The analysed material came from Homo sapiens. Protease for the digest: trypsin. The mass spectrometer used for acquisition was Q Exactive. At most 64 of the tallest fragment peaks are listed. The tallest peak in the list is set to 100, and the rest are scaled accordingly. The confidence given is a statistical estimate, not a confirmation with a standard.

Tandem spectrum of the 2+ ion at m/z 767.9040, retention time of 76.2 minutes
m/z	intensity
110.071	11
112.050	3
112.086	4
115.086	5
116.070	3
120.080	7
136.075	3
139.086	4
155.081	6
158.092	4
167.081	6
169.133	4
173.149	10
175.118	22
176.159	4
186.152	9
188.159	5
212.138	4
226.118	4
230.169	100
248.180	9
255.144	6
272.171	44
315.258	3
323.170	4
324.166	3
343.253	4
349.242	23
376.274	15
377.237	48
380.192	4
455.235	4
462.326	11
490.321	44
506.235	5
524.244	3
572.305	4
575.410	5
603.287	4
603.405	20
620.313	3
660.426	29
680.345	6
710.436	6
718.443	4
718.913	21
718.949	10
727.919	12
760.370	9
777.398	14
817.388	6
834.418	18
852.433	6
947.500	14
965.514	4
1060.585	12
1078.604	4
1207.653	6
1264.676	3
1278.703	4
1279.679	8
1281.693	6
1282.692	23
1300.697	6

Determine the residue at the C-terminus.
R, that is, arginine.

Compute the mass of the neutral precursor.
Taking the proton mass 1.00728 off the m/z and then multiplying by 2 gives 1533.793 Da.

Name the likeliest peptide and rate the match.
[+229.1629]-FLLGPPQGGS[+79.9663]PR
Conf.: confident, 99%

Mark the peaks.
175.118: y1 +R | 272.171: y2 +P | 377.237: b1 +[+229.1629]-F | 490.321: b2 +L | 603.405: b3 +L | 660.426: b4 +G | 158.092: y1-17 | 255.144: y2-17 | 455.235: y5-98 | 680.345: y7-98 | 777.398: y8-98 | 834.418: y9-98 | 947.500: y10-98 | 1060.585: y11-98 | 349.242: a1 | 462.326: a2 | 575.410: a3 | 718.913: p-98^2+ | 155.081: internal-GP | 226.118: internal-PQ | 323.170: internal-PPQ | 380.192: internal-GPPQ | 112.086: imm R-17 | 120.080: imm F | 230.169: tag ion

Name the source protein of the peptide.
Structure-specific endonuclease subunit SLX4 (SLX4, Q8IY92), residues 1035 to 1046.

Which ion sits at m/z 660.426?
m/z: 660.426 | Ion: b4 | Description: the first 4 residues (FLLG), charge 1+

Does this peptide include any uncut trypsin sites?
No missed cleavages.